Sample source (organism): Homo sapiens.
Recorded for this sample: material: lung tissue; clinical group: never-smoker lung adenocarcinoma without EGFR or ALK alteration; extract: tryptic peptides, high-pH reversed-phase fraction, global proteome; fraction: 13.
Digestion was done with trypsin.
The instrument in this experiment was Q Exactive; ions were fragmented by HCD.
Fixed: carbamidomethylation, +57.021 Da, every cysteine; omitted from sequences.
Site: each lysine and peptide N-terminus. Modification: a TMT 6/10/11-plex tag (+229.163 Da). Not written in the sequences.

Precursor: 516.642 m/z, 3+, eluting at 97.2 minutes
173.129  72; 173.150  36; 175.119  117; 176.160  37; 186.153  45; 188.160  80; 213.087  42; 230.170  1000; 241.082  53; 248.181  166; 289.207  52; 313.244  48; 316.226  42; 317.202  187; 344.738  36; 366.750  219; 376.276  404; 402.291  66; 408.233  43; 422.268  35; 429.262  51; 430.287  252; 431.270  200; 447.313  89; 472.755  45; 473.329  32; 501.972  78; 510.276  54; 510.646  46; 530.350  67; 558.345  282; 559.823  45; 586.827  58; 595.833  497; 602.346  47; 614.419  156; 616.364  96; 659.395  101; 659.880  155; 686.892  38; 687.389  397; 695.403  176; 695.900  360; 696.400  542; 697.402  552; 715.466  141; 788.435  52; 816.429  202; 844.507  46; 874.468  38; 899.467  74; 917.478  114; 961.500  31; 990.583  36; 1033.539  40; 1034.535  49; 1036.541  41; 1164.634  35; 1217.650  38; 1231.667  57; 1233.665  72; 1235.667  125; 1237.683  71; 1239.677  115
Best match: SLQEETVRK (0.99)
Molecular formula: C61[13C]8H120N16[15N]2O21 | Intensity explained: 50% | Cleavages seen: 7 of 8 | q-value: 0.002 | Protein match: Collagen alpha-2(I) chain (COL1A2, P08123) | Measured neutral mass: 1546.904 Da | Cleavage: one end was not made by the enzyme
Peak labels: cleaved tag at 230.170, a1 at 289.207, y3^2+ at 316.226, b1 at 317.202, y4^2+ at 366.750, y1 at 376.276, a2 at 402.291, y5-18^2+ at 422.268, b2 at 430.287, y5^2+ at 431.270, a3 at 530.350, b3 at 558.345, y7^2+ at 559.823, b8^2+ at 586.827, y3-17 at 614.419, y8^2+ at 616.364, a4 at 659.395, b4 at 687.389, y4-17 at 715.466, a5 at 788.435, b5 at 816.429, y5-17 at 844.507, b6-18 at 899.467, b6 at 917.478, y6 at 990.583